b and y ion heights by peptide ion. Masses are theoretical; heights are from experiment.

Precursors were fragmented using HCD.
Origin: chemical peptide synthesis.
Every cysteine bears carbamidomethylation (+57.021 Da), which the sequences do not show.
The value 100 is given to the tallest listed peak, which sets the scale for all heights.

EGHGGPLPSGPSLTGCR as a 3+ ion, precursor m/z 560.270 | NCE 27
[175.119, 3.0][y1] [268.117, 2.0][b6²⁺] [324.130, 4.0][b3] [324.659, 2.0][b7²⁺] [373.185, 11.0][b8²⁺]
[381.152, 2.0][b4] [392.171, 21.0][y3] [395.697, 58.0][y7²⁺] [416.701, 3.0][b9²⁺] [424.208, 13.0][y8²⁺]
[438.173, 5.0][b5] [445.212, 6.0][b10²⁺] [493.219, 50.0][y4] [516.251, 67.0][y10²⁺] [535.226, 4.0][b6]
[537.254, 3.0][b12²⁺] [593.796, 2.0][b13²⁺] [606.303, 21.0][y5] [621.319, 3.0][y12²⁺] [644.320, 3.0][b14²⁺]
[648.310, 100.0][b7] [693.335, 25.0][y6] [790.388, 45.0][y7] [832.395, 12.0][b9] [847.409, 21.0][y8]
[889.416, 23.0][b10] [934.441, 28.0][y9] [1031.494, 8.0][y10] [1073.501, 2.0][b12]

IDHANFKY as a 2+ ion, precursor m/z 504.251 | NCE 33
[182.081, 100.0][y1] [229.118, 16.0][b2] [310.176, 18.0][y2] [366.177, 42.0][b3] [390.195, 45.0][y6²⁺]
[413.714, 11.0][b7²⁺] [437.214, 21.0][b4] [447.709, 36.0][y7²⁺] [551.257, 51.0][b5] [571.287, 9.0][y4]
[642.325, 18.0][y5] [698.326, 47.0][b6] [779.383, 25.0][y6] [826.421, 7.0][b7] [894.410, 19.0][y7]

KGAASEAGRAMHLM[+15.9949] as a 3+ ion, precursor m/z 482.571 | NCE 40
[110.071, 100.0][imm. H] [166.053, 75.0][y1] [186.124, 4.0][b2] [257.161, 3.0][b3] [279.137, 41.0][y2]
[328.198, 5.0][b4] [414.720, 4.0][b9²⁺] [415.230, 4.0][b5] [416.196, 12.0][y3] [450.238, 7.0][b10²⁺]
[451.720, 6.0][y8²⁺] [515.759, 22.0][b11²⁺] [544.273, 5.0][b6] [547.237, 2.0][y4] [559.758, 9.0][y10²⁺]
[584.288, 23.0][b12²⁺] [595.276, 7.0][y11²⁺] [630.795, 3.0][y12²⁺] [640.830, 1.0][b13²⁺] [659.306, 10.0][y13²⁺]
[672.331, 2.0][b8] [831.396, 4.0][y7] [902.434, 35.0][y8] [1030.510, 5.0][b11] [1031.476, 5.0][y9]
[1118.508, 4.0][y10]

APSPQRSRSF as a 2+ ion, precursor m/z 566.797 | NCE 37
[166.086, 17.5][y1] [169.097, 100.0][b2] [253.118, 17.5][y2] [256.129, 65.0][b3] [409.219, 22.5][y3]
[439.236, 60.0][y7²⁺] [440.741, 70.0][b8²⁺] [482.752, 17.5][y8²⁺] [484.257, 40.0][b9²⁺] [496.251, 37.5][y4]
[531.278, 65.0][y9²⁺] [877.464, 22.5][y7] [964.496, 15.0][y8]

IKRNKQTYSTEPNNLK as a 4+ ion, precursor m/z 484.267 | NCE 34
[147.113, 16.0][y1] [242.186, 2.0][b2] [260.197, 5.0][y2] [293.171, 42.0][y5²⁺] [320.716, 1.0][b5²⁺]
[374.240, 9.0][y3] [384.746, 2.0][b6²⁺] [398.287, 1.0][b3] [435.269, 6.0][b7²⁺] [488.283, 18.0][y4]
[516.801, 22.0][b8²⁺] [560.317, 16.0][b9²⁺] [585.336, 100.0][y5] [610.841, 28.0][b10²⁺] [640.425, 4.0][b5]
[675.362, 8.0][b11²⁺] [714.378, 4.0][y6] [768.484, 3.0][b6] [869.532, 1.0][b7]

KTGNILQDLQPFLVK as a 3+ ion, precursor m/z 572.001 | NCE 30
[147.113, 11.0][y1] [246.181, 9.0][y2] [302.197, 12.0][y5²⁺] [314.195, 5.0][b6²⁺] [359.265, 6.0][y3]
[378.224, 5.0][b7²⁺] [401.214, 3.0][b4] [422.768, 2.0][y7²⁺] [435.738, 11.0][b8²⁺] [480.282, 9.0][y8²⁺]
[492.280, 2.0][b9²⁺] [506.334, 8.0][y4] [514.298, 44.0][b5] [603.386, 100.0][y5] [627.382, 39.0][b6]
[714.417, 31.0][y12²⁺] [731.445, 22.0][y6] [755.441, 11.0][b7] [844.529, 13.0][y7] [870.468, 48.0][b8]
[959.556, 41.0][y8] [983.552, 10.0][b9] [1087.615, 2.0][y9] [1111.611, 4.0][b10]

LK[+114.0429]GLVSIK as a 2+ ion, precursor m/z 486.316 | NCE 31
[147.113, 39.0][y1] [260.197, 13.0][y2] [347.229, 20.0][y3] [356.229, 12.0][b2] [413.251, 5.0][b3]
[429.774, 31.0][y7²⁺] [446.297, 9.0][y4] [526.335, 4.0][b4] [559.381, 4.0][y5] [616.403, 100.0][y6]
[625.403, 6.0][b5] [712.435, 15.0][b6] [825.519, 3.0][b7] [858.541, 37.0][y7]

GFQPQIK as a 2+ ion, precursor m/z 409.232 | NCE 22
[147.113, 7.0][y1] [205.097, 26.0][b2] [260.197, 6.0][y2] [307.187, 4.0][y5²⁺] [333.156, 9.0][b3]
[380.721, 2.0][y6²⁺] [388.255, 3.0][y3] [485.308, 100.0][y4] [613.367, 30.0][y5] [671.351, 2.0][b6]

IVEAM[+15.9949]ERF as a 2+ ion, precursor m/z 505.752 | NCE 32
[166.086, 5.0][y1] [213.160, 26.0][b2] [322.187, 5.0][y2] [342.202, 3.0][b3] [449.210, 2.0][y7²⁺]
[451.230, 6.0][y3] [598.265, 8.0][y4] [669.302, 28.0][y5] [798.345, 100.0][y6] [897.413, 29.0][y7]

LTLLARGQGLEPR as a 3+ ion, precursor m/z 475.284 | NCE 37
[175.119, 17.0][y1] [215.139, 16.0][b2] [272.172, 100.0][y2] [328.223, 1.0][b3] [401.214, 2.0][y3]
[456.754, 2.0][y8²⁺] [492.273, 18.0][y9²⁺] [514.298, 1.0][y4] [548.815, 38.0][y10²⁺] [571.320, 6.0][y5]
[605.357, 52.0][y11²⁺] [655.881, 30.0][y12²⁺] [699.378, 1.0][y6] [756.400, 13.0][y7] [910.547, 12.0][b9]

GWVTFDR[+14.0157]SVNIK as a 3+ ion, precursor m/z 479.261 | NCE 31
[147.113, 18.0][y1] [244.108, 49.0][b2] [260.197, 6.0][y2] [343.176, 2.0][b3] [365.732, 4.0][y6²⁺]
[374.240, 4.0][y3] [423.246, 2.0][y7²⁺] [496.780, 11.0][y8²⁺] [547.304, 60.0][y9²⁺] [560.340, 2.0][y5]
[596.838, 100.0][y10²⁺] [730.457, 3.0][y6] [845.484, 2.0][y7] [992.552, 5.0][y8] [1093.600, 2.0][y9]

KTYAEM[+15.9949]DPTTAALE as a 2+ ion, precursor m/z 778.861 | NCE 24
[148.060, 13.0][y1] [230.150, 2.0][b2] [261.145, 59.0][y2] [332.182, 12.0][y3] [393.213, 2.0][b3]
[403.219, 5.0][y4] [464.250, 7.0][b4] [504.266, 2.0][y5] [527.232, 2.0][b9²⁺] [577.755, 11.0][b10²⁺]
[593.293, 7.0][b5] [613.274, 50.0][b11²⁺] [648.792, 100.0][b12²⁺] [702.367, 5.0][y7] [740.328, 4.0][b6]
[855.355, 13.0][b7] [1053.456, 8.0][b9] [1154.503, 5.0][b10] [1225.541, 14.0][b11] [1296.578, 35.0][b12]

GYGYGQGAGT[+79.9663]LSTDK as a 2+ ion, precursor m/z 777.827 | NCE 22
[147.113, 9.0][y1] [221.092, 16.0][b2] [262.140, 12.0][y2] [278.114, 24.0][b3] [363.187, 15.0][y3]
[441.177, 26.0][b4] [450.219, 33.0][y4] [498.198, 14.0][b5] [557.742, 10.0][y11²⁺] [563.304, 14.0][y5]
[626.257, 33.0][b6] [639.274, 29.0][y12²⁺] [667.785, 82.0][y13²⁺] [749.317, 13.0][y14²⁺] [754.315, 22.0][b8]
[801.339, 35.0][y7] [872.376, 22.0][y8] [929.398, 100.0][y9] [1105.435, 10.0][b11] [1114.478, 81.0][y11]
[1334.562, 22.0][y13]

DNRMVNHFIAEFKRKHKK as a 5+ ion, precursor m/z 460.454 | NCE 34
[147.113, 100.0][y1] [193.593, 8.0][b3²⁺] [275.208, 22.0][y2] [275.524, 4.0][y6³⁺] [324.547, 31.0][y7³⁺]
[386.178, 42.0][b3] [412.783, 20.0][y6²⁺] [434.198, 40.0][b7²⁺] [477.958, 5.0][y11³⁺] [486.317, 27.0][y7²⁺]
[507.732, 42.0][b8²⁺] [517.219, 21.0][b4] [523.644, 16.0][y12³⁺] [550.838, 18.0][y8²⁺] [586.357, 63.0][y9²⁺]
[616.287, 17.0][b5] [642.899, 16.0][y10²⁺] [690.395, 8.0][y16³⁺] [716.433, 18.0][y11²⁺] [730.330, 31.0][b6]
[867.389, 10.0][b7]